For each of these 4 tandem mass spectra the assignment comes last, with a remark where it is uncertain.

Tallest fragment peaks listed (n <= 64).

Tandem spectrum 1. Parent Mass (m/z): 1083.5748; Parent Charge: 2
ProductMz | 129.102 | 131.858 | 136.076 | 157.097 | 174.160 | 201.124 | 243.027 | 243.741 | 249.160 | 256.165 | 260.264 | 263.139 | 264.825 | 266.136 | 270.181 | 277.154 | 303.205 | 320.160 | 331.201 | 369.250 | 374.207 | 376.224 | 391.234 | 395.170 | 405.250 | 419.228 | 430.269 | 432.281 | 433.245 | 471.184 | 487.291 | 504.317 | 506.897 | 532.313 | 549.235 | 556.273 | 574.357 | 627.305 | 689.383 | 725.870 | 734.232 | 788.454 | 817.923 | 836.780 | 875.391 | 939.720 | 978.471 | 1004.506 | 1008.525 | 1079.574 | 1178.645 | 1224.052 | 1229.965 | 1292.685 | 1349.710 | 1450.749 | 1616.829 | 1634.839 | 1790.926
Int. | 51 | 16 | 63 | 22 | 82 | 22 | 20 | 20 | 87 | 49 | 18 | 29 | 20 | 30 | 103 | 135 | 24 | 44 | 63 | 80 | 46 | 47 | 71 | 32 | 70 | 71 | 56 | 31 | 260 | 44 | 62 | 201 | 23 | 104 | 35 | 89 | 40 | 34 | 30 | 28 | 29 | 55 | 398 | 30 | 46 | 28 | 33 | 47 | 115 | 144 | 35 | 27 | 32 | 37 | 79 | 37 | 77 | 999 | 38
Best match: LYVGVPSTGNVAGYVDAATLAK (99%)
Peak identities: 432.281 is y4 | 574.357 is y6 | 689.383 is y7 | 788.454 is y8 | 1079.574 is y11 | 1178.645 is y12 | 1292.685 is y13 | 1349.710 is y14 | 1450.749 is y15 | 1634.839 is y17 | 817.923 is y17++ | 1790.926 is y19 | 277.154 is b2 | 376.224 is b3 | 433.245 is b4 | 532.313 is b5 | 129.102 is y1-H2O | 201.124 is y2-NH3 | 1616.829 is y17-H2O | 249.160 is a2 | 405.250 is a4 | 504.317 is a5 | 157.097 is VG internal | 256.165 is VGV internal | 263.139 is YV internal | 320.160 is YVG internal | 419.228 is YVGV internal | 556.273 is PSTGNV internal | 136.076 is imm(Y)

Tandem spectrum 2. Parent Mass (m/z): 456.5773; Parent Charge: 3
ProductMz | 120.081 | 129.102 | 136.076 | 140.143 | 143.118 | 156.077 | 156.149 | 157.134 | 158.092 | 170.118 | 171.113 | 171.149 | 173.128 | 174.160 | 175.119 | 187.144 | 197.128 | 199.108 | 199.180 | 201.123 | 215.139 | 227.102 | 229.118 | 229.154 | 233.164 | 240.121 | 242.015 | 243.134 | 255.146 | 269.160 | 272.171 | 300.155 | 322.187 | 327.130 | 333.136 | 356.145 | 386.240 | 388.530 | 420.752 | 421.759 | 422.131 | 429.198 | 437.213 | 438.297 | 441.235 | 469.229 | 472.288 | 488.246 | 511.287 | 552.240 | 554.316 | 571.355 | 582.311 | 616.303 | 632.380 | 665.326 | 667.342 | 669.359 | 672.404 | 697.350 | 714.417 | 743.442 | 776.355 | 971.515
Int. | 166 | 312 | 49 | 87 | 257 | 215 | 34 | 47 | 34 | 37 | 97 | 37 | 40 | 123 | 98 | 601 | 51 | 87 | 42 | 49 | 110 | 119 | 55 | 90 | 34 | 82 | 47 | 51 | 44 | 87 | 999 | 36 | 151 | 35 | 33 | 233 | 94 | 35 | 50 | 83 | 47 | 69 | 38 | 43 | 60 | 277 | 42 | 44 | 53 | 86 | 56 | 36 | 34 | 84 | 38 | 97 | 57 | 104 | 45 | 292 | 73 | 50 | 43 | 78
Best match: AVPEELLQTDPR (99%)
Peak identities: 175.119 is y1 | 272.171 is y2 | 488.246 is y4 | 616.303 is y5 | 971.515 is y8 | 171.113 is b2 | 158.092 is y1-NH3 | 255.146 is y2-NH3 | 143.118 is a2 | 356.145 is PEE internal | 469.229 is PEEL internal | 582.311 is PEELL internal

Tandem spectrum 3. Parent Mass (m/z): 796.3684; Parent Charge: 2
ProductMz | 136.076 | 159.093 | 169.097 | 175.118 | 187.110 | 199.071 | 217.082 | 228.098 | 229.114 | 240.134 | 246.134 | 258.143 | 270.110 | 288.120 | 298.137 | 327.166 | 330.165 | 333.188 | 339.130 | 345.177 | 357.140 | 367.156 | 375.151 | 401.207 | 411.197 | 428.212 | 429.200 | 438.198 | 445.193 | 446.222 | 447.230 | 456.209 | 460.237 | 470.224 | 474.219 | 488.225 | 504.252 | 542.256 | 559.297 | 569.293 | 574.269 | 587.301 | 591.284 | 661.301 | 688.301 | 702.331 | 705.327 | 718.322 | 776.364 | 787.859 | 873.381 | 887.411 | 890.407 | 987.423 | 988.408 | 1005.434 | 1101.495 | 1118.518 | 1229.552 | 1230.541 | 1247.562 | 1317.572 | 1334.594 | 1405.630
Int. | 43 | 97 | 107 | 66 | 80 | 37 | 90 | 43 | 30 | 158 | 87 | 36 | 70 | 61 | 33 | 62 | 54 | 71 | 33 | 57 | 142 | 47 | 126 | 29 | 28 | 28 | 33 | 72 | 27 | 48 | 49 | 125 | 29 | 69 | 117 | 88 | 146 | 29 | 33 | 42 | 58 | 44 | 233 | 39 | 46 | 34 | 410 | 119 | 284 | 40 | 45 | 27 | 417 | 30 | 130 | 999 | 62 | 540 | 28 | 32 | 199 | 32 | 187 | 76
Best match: VSASEIDNANSGNSAR (99%)
Peak identities: 175.118 is y1 | 333.188 is y3 | 447.230 is y4 | 504.252 is y5 | 591.284 is y6 | 705.327 is y7 | 776.364 is y8 | 890.407 is y9 | 1005.434 is y10 | 1118.518 is y11 | 1247.562 is y12 | 1334.594 is y13 | 1405.630 is y14 | 187.110 is b2 | 258.143 is b3 | 345.177 is b4 | 474.219 is b5 | 587.301 is b6 | 702.331 is b7 | 887.411 is b9 | 688.301 is y7-NH3 | 873.381 is y9-NH3 | 987.423 is y10-H2O | 988.408 is y10-NH3 | 1101.495 is y11-NH3 | 1229.552 is y12-H2O | 1230.541 is y12-NH3 | 1317.572 is y13-NH3 | 169.097 is b2-H2O | 240.134 is b3-H2O | 327.166 is b4-H2O | 456.209 is b5-H2O | 569.293 is b6-H2O | 446.222 is a5 | 787.859 is precursor-NH3++ | 199.071 is SE-H2O internal | 217.082 is SE internal | 270.110 is ASE-H2O internal | 288.120 is ASE internal | 330.165 is SEI internal | 375.151 is SASE internal | 445.193 is SEID internal

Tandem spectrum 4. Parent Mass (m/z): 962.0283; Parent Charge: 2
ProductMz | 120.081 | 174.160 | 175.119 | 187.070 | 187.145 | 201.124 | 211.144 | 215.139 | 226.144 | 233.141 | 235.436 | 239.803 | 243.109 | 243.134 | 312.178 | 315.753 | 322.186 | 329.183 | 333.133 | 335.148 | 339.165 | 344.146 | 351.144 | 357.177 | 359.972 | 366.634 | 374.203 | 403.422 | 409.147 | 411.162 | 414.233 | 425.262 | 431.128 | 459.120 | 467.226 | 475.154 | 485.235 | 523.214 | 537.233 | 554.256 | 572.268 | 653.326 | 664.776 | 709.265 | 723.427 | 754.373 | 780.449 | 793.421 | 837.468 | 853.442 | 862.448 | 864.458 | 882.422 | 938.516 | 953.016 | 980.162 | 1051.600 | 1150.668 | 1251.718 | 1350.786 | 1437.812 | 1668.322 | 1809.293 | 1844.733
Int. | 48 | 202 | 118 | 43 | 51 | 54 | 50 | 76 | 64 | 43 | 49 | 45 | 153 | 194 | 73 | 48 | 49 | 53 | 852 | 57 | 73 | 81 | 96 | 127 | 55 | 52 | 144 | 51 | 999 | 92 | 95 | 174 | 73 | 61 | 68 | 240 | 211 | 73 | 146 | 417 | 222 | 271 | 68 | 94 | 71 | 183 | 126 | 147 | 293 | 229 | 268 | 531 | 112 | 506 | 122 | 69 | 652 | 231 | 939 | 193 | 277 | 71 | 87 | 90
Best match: no peptide assigned

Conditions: Derived from Lodderomyces parapsilosis CDC317. The study characterises extracellular vesicles released by biofilms of three non-albicans Candida species, including their size and protein cargo and their effects on macrophage-like cells and antifungal resistance. This dataset holds the proteome of EVs from a 48 h Candida parapsilosis biofilm grown in RPMI 1640. Conditions of this sample: strain: CDC 317 (ATCC MYA-4646); material: biofilm-derived extracellular vesicles; medium: RPMI 1640; time: 48 h biofilm; setting: biofilm in roller bottles, 37 °C. Proteins were subjected to digestion with trypsin. Mass spectrometer: Q Exactive.